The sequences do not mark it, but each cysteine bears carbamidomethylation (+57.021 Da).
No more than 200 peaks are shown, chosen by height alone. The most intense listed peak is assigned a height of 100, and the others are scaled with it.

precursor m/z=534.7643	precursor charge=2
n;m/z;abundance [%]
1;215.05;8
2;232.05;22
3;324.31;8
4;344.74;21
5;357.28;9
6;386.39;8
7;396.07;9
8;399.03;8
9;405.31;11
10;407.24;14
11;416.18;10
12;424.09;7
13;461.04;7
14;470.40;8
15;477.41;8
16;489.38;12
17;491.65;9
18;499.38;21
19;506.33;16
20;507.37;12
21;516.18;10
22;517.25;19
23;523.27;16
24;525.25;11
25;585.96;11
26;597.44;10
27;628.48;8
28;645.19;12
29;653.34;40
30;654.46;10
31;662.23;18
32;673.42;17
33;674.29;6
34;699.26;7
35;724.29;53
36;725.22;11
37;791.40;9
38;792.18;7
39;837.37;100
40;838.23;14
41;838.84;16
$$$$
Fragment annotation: 407.24 is y3 | 506.33 is y4 | 653.34 is y5 | 724.29 is y6 | 837.37 is y7 | 499.38 is y8++ | 232.05 is b2 | 416.18 is b4 | 662.23 is b6 | 791.40 is b7 | 654.46 is y5 isotope | 725.22 is y6 isotope | 838.23 is y7 isotope
Peptide matches:
  ACLAFVEMK	99%
Formula: C47H77N11O13S2
Observed mass: 1067.514 Da

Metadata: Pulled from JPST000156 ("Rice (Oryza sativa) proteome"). The sample was sourced from Oryza sativa. Sample details: material: undifferentiated cultured cells; extract: tryptic digest. enzyme=trypsin. Note that the instrument was LTQ Orbitrap. Fragments were measured at unit resolution, so match them within 0.5 m/z.